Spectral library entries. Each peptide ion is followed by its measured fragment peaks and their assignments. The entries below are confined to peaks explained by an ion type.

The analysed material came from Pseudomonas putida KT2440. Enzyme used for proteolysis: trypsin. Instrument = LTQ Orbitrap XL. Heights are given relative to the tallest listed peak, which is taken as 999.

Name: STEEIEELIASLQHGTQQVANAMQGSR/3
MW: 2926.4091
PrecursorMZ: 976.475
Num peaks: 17
259.093 332 int EE
300.119 199 b3-H2O
447.170 634 b4
742.850 175 y14²⁺
763.341 91 y7
834.386 448 y8
906.943 522 y17²⁺
933.449 200 y9
942.456 933 y18²⁺
999.002 737 y19²⁺
1055.540 313 y20²⁺
1056.042 461 y20²⁺ iso1
1120.068 342 y21²⁺
1184.591 999 y22²⁺
1241.141 213 y23²⁺
1347.641 363 y13
1484.694 90 y14
Posterior probability: 0.90

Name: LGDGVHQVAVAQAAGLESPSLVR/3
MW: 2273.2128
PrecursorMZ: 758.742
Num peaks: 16
175.119 86 y1
200.103 300 int AQ
571.361 169 y5
588.311 215 b12²⁺
623.827 147 b13²⁺
658.389 674 y6
787.430 641 y7
877.454 254 b9
900.512 76 y8
957.532 999 y9
958.512 770 b10-H2O
976.526 298 b10
1028.570 357 y10
1029.538 725 b11-H2O
1047.550 148 b11
1099.618 162 y11
Posterior probability: 0.99

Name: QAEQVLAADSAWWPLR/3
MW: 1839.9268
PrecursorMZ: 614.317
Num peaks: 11
159.092 999 Imm-W
175.119 586 y1
185.129 43 int LA
200.103 87 b2
258.108 95 int EQ
385.254 714 y3
556.276 275 b5
571.333 654 y4
757.413 557 y5
828.452 46 y6
1030.501 94 y8
Posterior probability: 0.99